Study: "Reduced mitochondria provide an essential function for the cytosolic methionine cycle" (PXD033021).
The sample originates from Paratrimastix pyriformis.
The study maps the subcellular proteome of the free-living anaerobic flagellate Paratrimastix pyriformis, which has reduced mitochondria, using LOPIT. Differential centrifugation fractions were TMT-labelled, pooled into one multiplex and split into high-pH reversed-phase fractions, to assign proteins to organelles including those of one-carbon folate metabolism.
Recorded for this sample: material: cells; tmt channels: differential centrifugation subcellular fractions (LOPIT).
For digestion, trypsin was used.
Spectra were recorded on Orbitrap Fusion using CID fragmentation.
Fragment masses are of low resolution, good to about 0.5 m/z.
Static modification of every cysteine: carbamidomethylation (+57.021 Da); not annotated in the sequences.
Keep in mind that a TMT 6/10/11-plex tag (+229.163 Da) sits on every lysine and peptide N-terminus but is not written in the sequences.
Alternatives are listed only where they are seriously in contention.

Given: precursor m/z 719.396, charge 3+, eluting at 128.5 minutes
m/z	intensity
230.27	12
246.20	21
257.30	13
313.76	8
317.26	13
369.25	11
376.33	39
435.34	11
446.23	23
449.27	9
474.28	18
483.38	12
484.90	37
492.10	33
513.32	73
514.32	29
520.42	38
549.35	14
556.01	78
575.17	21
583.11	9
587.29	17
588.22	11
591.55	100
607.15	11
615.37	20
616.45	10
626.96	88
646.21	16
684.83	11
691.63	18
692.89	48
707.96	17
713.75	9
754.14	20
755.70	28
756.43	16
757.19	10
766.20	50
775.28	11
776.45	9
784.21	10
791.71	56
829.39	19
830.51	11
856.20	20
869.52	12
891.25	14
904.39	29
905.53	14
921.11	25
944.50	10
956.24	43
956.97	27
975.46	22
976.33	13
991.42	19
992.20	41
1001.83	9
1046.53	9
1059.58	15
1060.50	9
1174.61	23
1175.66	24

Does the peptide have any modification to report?
No, there is none to report.

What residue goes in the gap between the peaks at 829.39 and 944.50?
They sit 115.11 apart, and that matches aspartate (D) (residue mass 115.03).

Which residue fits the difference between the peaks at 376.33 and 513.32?
The distance between the peaks is 136.99, which fits the residue mass of histidine (H), 137.06.

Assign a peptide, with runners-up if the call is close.
MLIEIDDDLNEIHK
How sure: 99%

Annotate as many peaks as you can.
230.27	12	?
246.20	21	?
257.30	13	y2²⁺
313.76	8	y3²⁺
317.26	13	?
369.25	11	?
376.33	39	y1
435.34	11	y5²⁺
446.23	23	?
449.27	9	?
474.28	18	b2
483.38	12	?
484.90	37	?
492.10	33	y6²⁺
513.32	73	y2
514.32	29	y2 13C
520.42	38	?
549.35	14	y7²⁺
556.01	78	?
575.17	21	?
583.11	9	?
587.29	17	b3
588.22	11	?
591.55	100	?
607.15	11	y8²⁺
615.37	20	?
616.45	10	?
626.96	88	?
646.21	16	?
684.83	11	?
691.63	18	?
692.89	48	?
707.96	17	?
713.75	9	prec-H2O³⁺
754.14	20	?
755.70	28	?
756.43	16	?
757.19	10	?
766.20	50	b11²⁺
775.28	11	?
776.45	9	?
784.21	10	?
791.71	56	?
829.39	19	b5
830.51	11	b5 13C
856.20	20	?
869.52	12	y5
891.25	14	b13²⁺
904.39	29	?
905.53	14	?
921.11	25	?
944.50	10	b6
956.24	43	?
956.97	27	?
975.46	22	?
976.33	13	?
991.42	19	?
992.20	41	?
1001.83	9	?
1046.53	9	?
1059.58	15	b7
1060.50	9	b7 13C
1174.61	23	b8
1175.66	24	?

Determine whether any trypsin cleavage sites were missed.
No site was missed.

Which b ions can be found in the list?
b2, b3, b5, b6, b7, b8, b11 and b13.

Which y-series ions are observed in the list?
y1, y2, y3, y5, y6, y7 and y8.

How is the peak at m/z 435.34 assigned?
m/z 435.34 is y5²⁺: the last 5 residues (NEIHK), charge 2+.